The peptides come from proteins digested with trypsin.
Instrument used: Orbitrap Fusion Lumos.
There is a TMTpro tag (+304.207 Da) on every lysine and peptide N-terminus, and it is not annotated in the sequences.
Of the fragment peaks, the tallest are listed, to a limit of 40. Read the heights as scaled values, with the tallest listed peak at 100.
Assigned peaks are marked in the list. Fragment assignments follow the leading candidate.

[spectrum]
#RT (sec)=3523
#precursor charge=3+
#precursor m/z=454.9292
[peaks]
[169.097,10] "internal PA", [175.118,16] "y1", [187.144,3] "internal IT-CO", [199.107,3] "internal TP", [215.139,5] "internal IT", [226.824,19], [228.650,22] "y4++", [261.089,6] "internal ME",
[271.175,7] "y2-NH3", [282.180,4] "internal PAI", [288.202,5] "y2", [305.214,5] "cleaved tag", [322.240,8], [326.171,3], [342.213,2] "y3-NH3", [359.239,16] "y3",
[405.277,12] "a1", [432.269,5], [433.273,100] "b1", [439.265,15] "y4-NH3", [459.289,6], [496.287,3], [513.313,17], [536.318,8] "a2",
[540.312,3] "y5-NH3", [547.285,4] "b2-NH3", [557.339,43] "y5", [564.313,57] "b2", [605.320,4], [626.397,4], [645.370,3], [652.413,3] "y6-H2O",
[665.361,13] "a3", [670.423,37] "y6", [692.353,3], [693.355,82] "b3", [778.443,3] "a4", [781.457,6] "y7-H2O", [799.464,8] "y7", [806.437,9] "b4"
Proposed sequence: QMEITPAIR
Confidence: 99%
Alternatives: none found
Modifications: only the fixed ones; Elemental formula: C53[13C]7H104N14[15N]2O17S; Precursor mass error: -0.3 ppm; Bonds covered: 8 of 8